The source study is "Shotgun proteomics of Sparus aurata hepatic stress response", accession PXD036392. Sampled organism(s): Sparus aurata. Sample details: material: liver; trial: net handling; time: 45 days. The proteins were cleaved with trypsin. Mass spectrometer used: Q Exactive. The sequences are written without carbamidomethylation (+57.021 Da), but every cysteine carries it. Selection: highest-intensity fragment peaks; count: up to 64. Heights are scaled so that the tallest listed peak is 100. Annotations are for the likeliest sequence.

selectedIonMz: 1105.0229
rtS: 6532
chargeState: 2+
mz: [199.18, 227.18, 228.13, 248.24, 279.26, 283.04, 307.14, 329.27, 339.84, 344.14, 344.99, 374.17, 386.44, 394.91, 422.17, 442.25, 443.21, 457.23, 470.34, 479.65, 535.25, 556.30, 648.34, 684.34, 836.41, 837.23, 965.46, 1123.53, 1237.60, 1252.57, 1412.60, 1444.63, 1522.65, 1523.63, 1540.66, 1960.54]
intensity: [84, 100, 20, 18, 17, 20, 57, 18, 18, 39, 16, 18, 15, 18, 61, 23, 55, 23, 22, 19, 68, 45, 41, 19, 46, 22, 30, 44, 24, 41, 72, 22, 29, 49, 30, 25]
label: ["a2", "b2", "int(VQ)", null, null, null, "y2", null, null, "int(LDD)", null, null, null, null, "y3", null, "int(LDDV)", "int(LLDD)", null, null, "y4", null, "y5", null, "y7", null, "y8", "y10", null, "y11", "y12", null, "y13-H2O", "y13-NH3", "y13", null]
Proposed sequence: ILLDDVQCEGTESTLLDCK
Confidence: confident
Modified residues: only the fixed ones | Chemical formula: C91H153N23O36S2 | Error: +1.0 ppm | Share of listed intensity explained: 70% | Bonds covered: 11 of 18 | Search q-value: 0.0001 | Protein's organism: Sparus aurata